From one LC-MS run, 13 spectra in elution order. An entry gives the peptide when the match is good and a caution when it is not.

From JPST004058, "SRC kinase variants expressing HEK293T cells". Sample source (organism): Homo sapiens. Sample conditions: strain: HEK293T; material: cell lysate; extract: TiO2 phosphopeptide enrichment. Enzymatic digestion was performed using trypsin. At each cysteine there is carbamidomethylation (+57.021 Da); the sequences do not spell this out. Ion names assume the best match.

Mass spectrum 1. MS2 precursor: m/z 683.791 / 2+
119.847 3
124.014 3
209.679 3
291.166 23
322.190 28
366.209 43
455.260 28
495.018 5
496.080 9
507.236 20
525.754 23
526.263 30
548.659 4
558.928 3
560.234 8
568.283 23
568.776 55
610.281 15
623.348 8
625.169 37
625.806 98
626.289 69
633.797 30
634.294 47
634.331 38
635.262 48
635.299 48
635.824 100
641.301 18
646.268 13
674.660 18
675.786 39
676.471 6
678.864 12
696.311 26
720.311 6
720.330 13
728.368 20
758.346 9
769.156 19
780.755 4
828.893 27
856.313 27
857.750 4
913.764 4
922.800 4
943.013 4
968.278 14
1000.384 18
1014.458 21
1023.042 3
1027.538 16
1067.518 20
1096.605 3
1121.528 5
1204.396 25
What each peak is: 758.346 b8-H2O
Match: AQFPSTSGGSGY(ph)K - 40%; alternatively AQFPS(ph)TSGGSGYK - 15%; alternatively none of these - 45%
The fragments leave the site open.

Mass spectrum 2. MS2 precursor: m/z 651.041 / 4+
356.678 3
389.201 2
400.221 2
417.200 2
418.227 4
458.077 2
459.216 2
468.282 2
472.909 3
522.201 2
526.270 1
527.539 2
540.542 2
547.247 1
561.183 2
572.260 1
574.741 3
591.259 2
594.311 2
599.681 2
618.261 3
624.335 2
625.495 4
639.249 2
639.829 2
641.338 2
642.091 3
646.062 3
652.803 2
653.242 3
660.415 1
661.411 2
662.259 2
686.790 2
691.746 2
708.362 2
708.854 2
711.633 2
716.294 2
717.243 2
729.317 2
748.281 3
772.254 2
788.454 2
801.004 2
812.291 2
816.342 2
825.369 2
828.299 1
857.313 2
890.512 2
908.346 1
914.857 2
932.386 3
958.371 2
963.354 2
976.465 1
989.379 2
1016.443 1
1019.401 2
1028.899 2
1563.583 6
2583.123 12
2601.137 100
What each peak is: 418.227 y4; 788.454 y7; 639.829 y12++; 708.362 y13++; 801.004 y21+++; 417.200 b4; 662.259 b11++; 400.221 y4-H2O; 653.242 b11-H2O++; 1563.583 b14-H2O; 963.354 b17-NH3++; 1019.401 b18-H2O++; 2601.137 prec
Match: LSSEHY(ph)SSQSHGNSMTELKPSSK - 85%; alternatively none of these - 15%
Molecular formula: C104H166N31O43PS
Matched intensity: 54%
Cleavages seen: 6 of 22
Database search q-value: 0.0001

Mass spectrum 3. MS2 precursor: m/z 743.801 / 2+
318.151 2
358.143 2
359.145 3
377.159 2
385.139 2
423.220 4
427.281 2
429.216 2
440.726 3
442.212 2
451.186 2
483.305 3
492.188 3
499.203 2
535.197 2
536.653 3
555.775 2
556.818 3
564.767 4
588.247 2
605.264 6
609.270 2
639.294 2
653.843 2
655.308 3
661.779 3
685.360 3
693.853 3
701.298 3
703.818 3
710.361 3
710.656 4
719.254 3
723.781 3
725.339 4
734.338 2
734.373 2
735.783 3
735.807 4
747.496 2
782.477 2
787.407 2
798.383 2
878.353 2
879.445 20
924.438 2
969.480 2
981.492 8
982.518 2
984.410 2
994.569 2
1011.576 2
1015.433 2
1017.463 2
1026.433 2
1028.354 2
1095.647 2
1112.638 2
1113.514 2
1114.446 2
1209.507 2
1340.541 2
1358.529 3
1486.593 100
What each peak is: 423.220 y3; 639.294 y5; 924.438 y7; 564.767 y9++; 719.254 b5
Match: Y(ph)DGFRESEFEK - 90%
Molecular formula: C63H88N15O25P
Matched intensity: 5%
Cleavages seen: 5 of 10
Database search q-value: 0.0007

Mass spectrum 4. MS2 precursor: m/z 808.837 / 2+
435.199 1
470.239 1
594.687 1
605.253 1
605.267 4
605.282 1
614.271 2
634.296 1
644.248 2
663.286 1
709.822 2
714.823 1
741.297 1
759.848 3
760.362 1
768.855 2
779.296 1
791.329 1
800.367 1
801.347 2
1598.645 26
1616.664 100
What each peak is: 605.267 y8++; 759.848 prec-H3PO4++; 1616.664 prec
Match: EYDRLY(ph)EEYTR - 35%; alternatively EYDRLYEEY(ph)TR - 20%; alternatively none of these - 45%
The fragments leave the site open.

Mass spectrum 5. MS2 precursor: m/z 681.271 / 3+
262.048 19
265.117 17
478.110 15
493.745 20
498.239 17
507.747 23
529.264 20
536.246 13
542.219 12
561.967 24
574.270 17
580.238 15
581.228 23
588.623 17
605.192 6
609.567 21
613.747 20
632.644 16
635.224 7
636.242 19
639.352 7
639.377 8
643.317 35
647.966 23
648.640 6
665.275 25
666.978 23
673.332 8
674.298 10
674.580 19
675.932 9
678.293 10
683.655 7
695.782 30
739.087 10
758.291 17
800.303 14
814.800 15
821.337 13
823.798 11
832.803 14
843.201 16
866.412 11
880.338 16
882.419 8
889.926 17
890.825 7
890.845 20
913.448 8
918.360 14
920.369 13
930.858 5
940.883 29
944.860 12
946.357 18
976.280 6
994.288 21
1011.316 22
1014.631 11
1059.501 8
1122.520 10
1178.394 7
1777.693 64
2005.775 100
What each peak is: 1011.316 y8; 832.803 y14++; 1777.693 y15; 265.117 b2; 643.317 b6; 994.288 y8-NH3; 823.798 y14-H2O++; 880.338 y15-H2O++; 930.858 y16-H2O++
Match: YTIGHAWTTDY(ph)GCSDSK - 80%; alternatively none of these - 20%

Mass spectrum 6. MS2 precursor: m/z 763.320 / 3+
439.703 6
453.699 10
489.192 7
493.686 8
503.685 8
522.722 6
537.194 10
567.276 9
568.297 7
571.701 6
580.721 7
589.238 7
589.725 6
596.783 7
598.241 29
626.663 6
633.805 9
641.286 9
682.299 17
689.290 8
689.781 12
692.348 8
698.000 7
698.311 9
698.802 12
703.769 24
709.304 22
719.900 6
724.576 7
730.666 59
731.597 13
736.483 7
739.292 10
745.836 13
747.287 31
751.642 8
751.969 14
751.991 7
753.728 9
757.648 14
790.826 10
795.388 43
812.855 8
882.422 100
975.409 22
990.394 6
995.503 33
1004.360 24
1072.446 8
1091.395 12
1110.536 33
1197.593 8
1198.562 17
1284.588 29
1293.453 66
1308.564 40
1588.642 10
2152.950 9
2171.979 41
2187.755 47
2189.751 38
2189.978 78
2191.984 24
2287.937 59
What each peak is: 567.276 y4; 682.299 y5; 795.388 y6; 882.422 y7; 995.503 y8; 1110.536 y9; 1284.588 y11; 709.304 b6; 1004.360 b9; 1091.395 b10; 1293.453 b12; 703.769 b13++; 747.287 b14++; 453.699 b9-H3PO4++; 537.194 b10-H2O++; 598.241 b12-H3PO4++; 1308.564 b13-H3PO4; 1588.642 b15-H2O; 730.666 prec-H3PO4+++; 757.648 prec-NH3+++; 2287.937 prec
Match: RTGS(ph)NIS(ph)GASSDISLDEQYK - 70%; alternatively RT(ph)GSNIS(ph)GASSDISLDEQYK - 20%
The fragments leave the site open.

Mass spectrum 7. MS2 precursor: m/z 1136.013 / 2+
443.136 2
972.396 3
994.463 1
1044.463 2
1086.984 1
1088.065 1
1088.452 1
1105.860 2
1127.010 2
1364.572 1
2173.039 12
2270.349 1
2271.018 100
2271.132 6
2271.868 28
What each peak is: 1127.010 prec-H2O++; 2271.018 prec
Match: S(ph)PSGGAAGPLLT(ph)PSQSLDGSRR - 10%; alternatively S(ph)PSGGAAGPLLTPSQSLDGS(ph)RR - 10%; alternatively S(ph)PSGGAAGPLLTPSQS(ph)LDGSRR - 10%; alternatively S(ph)PSGGAAGPLLTPS(ph)QSLDGSRR - 5%; alternatively none of these - 65%
The fragments leave the site open.

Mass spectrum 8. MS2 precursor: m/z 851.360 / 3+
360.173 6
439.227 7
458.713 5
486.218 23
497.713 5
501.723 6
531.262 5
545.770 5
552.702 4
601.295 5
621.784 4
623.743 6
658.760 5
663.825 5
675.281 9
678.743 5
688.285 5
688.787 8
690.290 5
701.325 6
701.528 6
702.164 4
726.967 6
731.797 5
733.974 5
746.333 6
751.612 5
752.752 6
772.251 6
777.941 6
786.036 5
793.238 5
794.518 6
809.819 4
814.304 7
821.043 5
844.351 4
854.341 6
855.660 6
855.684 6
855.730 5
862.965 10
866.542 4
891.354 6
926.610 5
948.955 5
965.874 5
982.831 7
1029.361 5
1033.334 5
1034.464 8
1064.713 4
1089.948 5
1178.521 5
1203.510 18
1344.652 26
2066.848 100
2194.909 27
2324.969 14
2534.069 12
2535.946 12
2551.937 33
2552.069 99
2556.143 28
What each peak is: 458.713 y7++; 2066.848 y16; 2194.909 y17; 486.218 b4; 688.285 b10++; 731.797 b11++; 809.819 b13-H2O++; 891.354 b14-H2O++; 2552.069 prec; 688.787 b10++ iso1
Match: DLEQPTY(ph)RYESSSYTDQFSR - 50%; alternatively DLEQPTYRY(ph)ESSSYTDQFSR - 35%; alternatively none of these - 15%
The fragments leave the site open.

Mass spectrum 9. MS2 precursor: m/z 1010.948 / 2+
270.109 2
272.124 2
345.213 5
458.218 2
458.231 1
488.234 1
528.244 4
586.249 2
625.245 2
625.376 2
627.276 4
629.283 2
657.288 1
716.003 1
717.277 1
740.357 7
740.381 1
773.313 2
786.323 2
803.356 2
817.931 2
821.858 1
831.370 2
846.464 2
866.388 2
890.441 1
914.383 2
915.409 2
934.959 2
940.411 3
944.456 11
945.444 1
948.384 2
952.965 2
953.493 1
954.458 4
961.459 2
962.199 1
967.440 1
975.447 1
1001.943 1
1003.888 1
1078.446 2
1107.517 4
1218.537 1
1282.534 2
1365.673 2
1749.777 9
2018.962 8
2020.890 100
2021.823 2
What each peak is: 345.213 y3; 627.276 y5; 740.357 y6; 944.456 y8; 1107.517 y9; 1749.777 y16; 975.447 y18++; 272.124 b3; 528.244 b7; 657.288 b8; 786.323 b9; 914.383 b10; 846.464 y8-H3PO4; 1218.537 y10-NH3; 831.370 y15-NH3++; 866.388 y16-H2O++; 1001.943 prec-H2O++; 2020.890 prec
Match: AAEAGGAEEQYGFLTT(ph)PTK - 75%; alternatively AAEAGGAEEQYGFLT(ph)TPTK - 20%
The fragments leave the site open.

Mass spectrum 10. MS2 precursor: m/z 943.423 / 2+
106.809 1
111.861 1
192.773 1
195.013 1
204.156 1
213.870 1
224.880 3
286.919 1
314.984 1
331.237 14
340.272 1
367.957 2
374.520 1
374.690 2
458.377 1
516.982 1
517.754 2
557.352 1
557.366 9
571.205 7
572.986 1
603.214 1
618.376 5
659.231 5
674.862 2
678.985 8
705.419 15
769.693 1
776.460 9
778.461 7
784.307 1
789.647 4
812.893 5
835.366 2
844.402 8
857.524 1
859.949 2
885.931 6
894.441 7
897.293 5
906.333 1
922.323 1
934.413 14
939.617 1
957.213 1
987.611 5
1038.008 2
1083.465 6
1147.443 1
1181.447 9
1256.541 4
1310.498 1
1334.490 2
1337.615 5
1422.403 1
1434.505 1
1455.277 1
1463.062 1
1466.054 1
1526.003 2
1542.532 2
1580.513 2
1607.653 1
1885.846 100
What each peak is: 331.237 y3; 705.419 y7; 776.460 y8; 1181.447 b12; 571.205 b6-H2O; 1083.465 b12-H3PO4; 894.441 prec-H3PO4++
Match: AEDADSSS(ph)GPLASSSLLAK - 25%; alternatively AEDADS(ph)SSGPLASSSLLAK - 20%; alternatively AEDADSS(ph)SGPLASSSLLAK - 15%; alternatively none of these - 40%
The fragments leave the site open.

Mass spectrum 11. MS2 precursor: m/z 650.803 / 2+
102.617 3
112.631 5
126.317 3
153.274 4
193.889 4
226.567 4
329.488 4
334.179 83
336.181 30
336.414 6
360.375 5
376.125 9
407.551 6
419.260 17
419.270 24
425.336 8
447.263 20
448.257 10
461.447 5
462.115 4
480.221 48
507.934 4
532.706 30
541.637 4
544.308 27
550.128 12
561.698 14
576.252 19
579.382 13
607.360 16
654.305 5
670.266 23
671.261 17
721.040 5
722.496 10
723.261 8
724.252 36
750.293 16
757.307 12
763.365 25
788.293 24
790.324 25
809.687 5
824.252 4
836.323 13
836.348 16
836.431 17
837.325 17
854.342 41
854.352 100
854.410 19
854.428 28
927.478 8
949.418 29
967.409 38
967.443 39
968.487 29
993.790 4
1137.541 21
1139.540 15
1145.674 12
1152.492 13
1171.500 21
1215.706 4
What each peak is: 670.266 y5; 757.307 y6; 854.342 y7; 967.443 y8; 1137.541 y10; 334.179 b3; 447.263 b4; 544.308 b5; 836.323 y7-H2O; 949.418 y8-H2O; 576.252 b10-H2O++; 419.270 a4; 480.221 int(PSHAS)
Match: YGLLPSHASY(ph)L - 98%
Molecular formula: C58H86N13O19P
Matched intensity: 35%
Cleavages seen: 5 of 10

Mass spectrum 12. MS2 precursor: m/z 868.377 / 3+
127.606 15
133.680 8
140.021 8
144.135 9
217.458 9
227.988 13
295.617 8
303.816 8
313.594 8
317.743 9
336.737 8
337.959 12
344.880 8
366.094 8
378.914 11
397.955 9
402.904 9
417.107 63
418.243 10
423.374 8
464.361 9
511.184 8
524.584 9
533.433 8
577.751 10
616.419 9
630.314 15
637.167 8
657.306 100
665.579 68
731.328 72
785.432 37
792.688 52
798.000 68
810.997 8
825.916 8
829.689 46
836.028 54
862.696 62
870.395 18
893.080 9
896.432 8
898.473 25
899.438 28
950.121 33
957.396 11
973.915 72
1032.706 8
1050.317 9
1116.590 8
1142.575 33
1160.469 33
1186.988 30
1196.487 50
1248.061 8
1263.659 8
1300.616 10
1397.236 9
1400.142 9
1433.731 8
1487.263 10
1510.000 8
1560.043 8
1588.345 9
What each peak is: 898.473 y8; 731.328 y13++; 973.915 y16++; 1160.469 y19++; 657.306 b6; 899.438 b8; 1186.988 y20-H2O++; 862.696 prec-NH3+++
Match: VLAEDEELY(ph)GDFEDLETGDVHK - 60%; alternatively none of these - 40%

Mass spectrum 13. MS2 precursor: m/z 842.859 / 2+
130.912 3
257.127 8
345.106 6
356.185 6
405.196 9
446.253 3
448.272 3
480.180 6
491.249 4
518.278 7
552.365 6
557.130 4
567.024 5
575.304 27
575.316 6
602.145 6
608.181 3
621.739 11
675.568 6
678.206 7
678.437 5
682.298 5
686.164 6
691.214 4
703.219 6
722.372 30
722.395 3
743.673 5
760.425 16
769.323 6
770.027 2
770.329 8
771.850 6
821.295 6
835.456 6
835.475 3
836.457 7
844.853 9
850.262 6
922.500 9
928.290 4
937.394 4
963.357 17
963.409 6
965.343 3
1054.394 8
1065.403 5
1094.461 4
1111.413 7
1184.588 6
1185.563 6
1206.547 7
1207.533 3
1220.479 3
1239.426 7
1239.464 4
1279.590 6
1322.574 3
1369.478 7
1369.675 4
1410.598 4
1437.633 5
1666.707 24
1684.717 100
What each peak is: 446.253 y4; 575.304 y5; 722.372 y6; 835.456 y7; 1206.547 y9; 769.323 y12++; 850.262 b6; 963.357 b7; 1239.464 b9; 1684.717 prec
Match: FTDDY(ph)QLFEELGK - 99%
Molecular formula: C74H106N15O28P
Matched intensity: 39%
Cleavages seen: 6 of 12
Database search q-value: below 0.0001